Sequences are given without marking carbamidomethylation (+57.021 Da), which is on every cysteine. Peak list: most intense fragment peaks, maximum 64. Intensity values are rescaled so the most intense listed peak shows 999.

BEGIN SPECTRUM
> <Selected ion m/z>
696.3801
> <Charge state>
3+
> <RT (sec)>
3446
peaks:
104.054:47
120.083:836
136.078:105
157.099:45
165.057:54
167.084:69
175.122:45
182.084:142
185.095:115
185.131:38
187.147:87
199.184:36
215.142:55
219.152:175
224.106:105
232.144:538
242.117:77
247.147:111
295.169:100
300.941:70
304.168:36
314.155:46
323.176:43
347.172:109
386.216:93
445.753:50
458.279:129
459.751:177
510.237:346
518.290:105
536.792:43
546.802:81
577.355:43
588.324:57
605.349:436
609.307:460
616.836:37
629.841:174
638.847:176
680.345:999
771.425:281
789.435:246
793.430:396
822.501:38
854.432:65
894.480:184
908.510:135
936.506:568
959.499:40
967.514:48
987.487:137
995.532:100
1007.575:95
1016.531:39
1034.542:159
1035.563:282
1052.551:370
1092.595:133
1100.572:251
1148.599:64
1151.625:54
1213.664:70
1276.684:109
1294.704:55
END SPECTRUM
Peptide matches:
1. RSTIFPSFVGTTIAVYDGR, probability 0.99
Modifications: none
Elemental formula: C95H147N25O28
Calculated mass: 2086.0847 Da
Precursor mass error: +16.1 ppm
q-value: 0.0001
Source protein: Small ribosomal subunit protein uS19 (rpsS, A0A1D2LH67)
Position in protein: 37-55
Taxon: Brochothrix thermosphacta
Observed mass: 2086.118 Da
What each peak is: 175.122 (y1), 232.144 (y2), 347.172 (y3), 510.237 (y4), 609.307 (y5), 680.345 (y6), 793.430 (y7), 894.480 (y8), 995.532 (y9), 1052.551 (y10), 1151.625 (y11), 458.279 (b4), 605.349 (b5), 789.435 (b7), 936.506 (b8), 518.290 (b9(2+)), 1092.595 (b10), 546.802 (b10(2+)), 1294.704 (b12), 1034.542 (y10-H2O), 588.324 (b5-NH3), 771.425 (b7-H2O), 386.216 (b7-H2O(2+)), 459.751 (b8-H2O(2+)), 1276.684 (b12-H2O), 638.847 (b12-H2O(2+)), 577.355 (a5), 908.510 (a8), 157.099 (int(VG)), 167.084 (int(PS-H2O)), 185.095 (int(PS)), 185.131 (int(IA)), 187.147 (int(TI-CO)), 215.142 (int(TI)), 219.152 (int(FV-CO)), 247.147 (int(FV)), 304.168 (int(FVG)), 120.083 (immonium F), 136.078 (immonium Y)

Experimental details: Conditions of this sample: material: bacterial cells; medium: meat simulation medium; time: exponential growth phase. Digestion of the proteins employed trypsin. The instrument was Q Exactive HF-X, and the fragmentation method was HCD.